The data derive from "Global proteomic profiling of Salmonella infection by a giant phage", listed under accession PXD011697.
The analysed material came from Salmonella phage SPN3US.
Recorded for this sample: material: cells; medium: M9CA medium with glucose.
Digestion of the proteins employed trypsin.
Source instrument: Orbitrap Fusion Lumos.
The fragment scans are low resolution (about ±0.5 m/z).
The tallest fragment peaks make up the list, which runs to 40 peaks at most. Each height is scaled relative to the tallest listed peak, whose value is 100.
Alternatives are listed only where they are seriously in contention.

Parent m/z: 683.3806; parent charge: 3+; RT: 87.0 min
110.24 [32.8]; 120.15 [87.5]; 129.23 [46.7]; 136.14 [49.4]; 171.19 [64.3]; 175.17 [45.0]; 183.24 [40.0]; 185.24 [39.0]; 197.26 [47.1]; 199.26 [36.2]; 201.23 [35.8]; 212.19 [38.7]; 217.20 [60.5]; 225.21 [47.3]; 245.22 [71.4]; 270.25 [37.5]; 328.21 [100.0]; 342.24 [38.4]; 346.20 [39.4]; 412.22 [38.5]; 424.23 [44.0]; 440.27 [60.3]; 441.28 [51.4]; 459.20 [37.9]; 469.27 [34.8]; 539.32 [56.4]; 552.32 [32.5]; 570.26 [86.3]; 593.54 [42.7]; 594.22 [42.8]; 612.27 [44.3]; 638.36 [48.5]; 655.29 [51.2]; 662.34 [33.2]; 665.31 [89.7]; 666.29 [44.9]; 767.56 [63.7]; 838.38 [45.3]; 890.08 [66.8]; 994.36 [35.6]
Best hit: IGVPFVDGGVIK[Formyl]AEVVAHGR
Reliability: strong
Molecular formula: C93H150N26O26
Calculated mass: 2047.1215 Da
Share of listed intensity explained: 30%
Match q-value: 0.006
Order taken from the database: I1-G2, P4-K12, A17-G19
Interpreted peaks: [(110.24, "imm H"), (120.15, "imm F"), (171.19, "b2"), (175.17, "y1"), (270.25, "b3"), (440.27, "y4"), (539.32, "y5"), (638.36, "y6"), (767.56, "y7"), (838.38, "y8"), (890.08, "y17^2")]